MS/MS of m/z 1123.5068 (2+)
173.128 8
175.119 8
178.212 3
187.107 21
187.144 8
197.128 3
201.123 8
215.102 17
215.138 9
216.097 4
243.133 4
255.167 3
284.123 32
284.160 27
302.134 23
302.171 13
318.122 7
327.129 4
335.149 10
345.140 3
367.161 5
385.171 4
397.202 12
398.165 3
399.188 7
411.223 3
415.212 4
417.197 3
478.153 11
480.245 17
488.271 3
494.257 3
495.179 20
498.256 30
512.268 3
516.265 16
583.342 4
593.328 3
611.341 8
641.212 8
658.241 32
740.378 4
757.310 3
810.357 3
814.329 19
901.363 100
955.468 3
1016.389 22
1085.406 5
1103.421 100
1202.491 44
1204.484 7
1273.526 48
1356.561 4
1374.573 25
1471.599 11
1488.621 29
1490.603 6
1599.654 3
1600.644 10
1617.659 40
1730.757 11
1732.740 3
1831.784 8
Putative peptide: DVSLTIENTAVSDSGVYC[Carbamidomethyl]C[Carbamidomethyl]R
How sure: 0.99
Modifications: carbamidomethylation on C18 and carbamidomethylation on C19 | Molecular formula: C91H148N26O36S2 | Matched intensity: 90% | Cleavages seen: 18 of 19 | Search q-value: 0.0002
Fragment ions:
173.128 8 int(SL-CO)
175.119 8 y1
178.212 3 ?
187.107 21 a2
187.144 8 int(LT-CO)
197.128 3 int(LT-H2O)
201.123 8 int(SL)
215.102 17 b2
215.138 9 int(LT)
216.097 4 int(NT)
243.133 4 int(IE)
255.167 3 ?
284.123 32 b3-H2O
284.160 27 int(SLT-H2O)
302.134 23 b3
302.171 13 int(SLT)
318.122 7 y2-NH3
327.129 4 int(ENT-H2O)
335.149 10 y2
345.140 3 int(ENT)
367.161 5 ?
385.171 4 ?
397.202 12 ?
398.165 3 ?
399.188 7 ?
411.223 3 ?
415.212 4 ?
417.197 3 ?
478.153 11 y3-NH3
480.245 17 ?
488.271 3 a5
494.257 3 ?
495.179 20 y3
498.256 30 b5-H2O
512.268 3 ?
516.265 16 b5
583.342 4 ?
593.328 3 ?
611.341 8 b6-H2O
641.212 8 y4-NH3
658.241 32 y4
740.378 4 b7-H2O
757.310 3 y5
810.357 3 ?
814.329 19 y6
901.363 100 y7
955.468 3 b9-H2O
1016.389 22 y8
1085.406 5 y9-H2O
1103.421 100 y9
1202.491 44 y10
1204.484 7 ?
1273.526 48 y11
1356.561 4 y12-H2O
1374.573 25 y12
1471.599 11 y13-NH3
1488.621 29 y13
1490.603 6 ?
1599.654 3 y14-H2O
1600.644 10 y14-NH3
1617.659 40 y14
1730.757 11 y15
1732.740 3 ?
1831.784 8 y16

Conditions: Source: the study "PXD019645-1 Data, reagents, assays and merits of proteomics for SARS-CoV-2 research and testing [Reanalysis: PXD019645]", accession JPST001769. Proteins were cut into peptides with trypsin. MS used: Orbitrap Fusion Lumos.